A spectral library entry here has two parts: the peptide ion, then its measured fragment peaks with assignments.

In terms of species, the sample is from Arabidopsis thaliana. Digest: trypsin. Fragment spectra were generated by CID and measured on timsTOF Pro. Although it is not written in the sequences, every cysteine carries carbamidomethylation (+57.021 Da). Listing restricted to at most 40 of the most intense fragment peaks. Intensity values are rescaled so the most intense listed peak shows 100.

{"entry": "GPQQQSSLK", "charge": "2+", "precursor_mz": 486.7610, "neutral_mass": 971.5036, "MZ": [300.175, 315.168, 347.227, 347.236, 351.149, 354.181, 368.167, 376.170, 384.190, 400.725, 406.183, 414.163, 427.856, 431.280, 434.270, 438.256, 478.279, 478.743, 480.590, 482.986, 489.187, 524.218, 528.266, 545.302, 552.245, 562.330, 659.370, 672.377, 673.358, 690.383, 690.404, 762.412, 783.411, 788.432, 801.423, 801.442, 818.450, 897.451, 915.510, 972.513], "ab": [11, 11, 21, 22, 10, 14, 15, 10, 21, 15, 10, 11, 10, 11, 39, 13, 14, 17, 11, 14, 14, 23, 17, 71, 13, 44, 11, 46, 87, 68, 31, 11, 25, 24, 84, 53, 100, 26, 67, 51], "annotation": ["", "", "y3", "", "", "", "", "", "", "", "", "", "", "", "", "", "", "", "", "", "", "", "", "y5-17", "", "y5", "", "y6-18", "y6-17", "y6", "", "", "", "", "y7-17", "", "y7", "", "", "precursor"]}
Confidence: 98%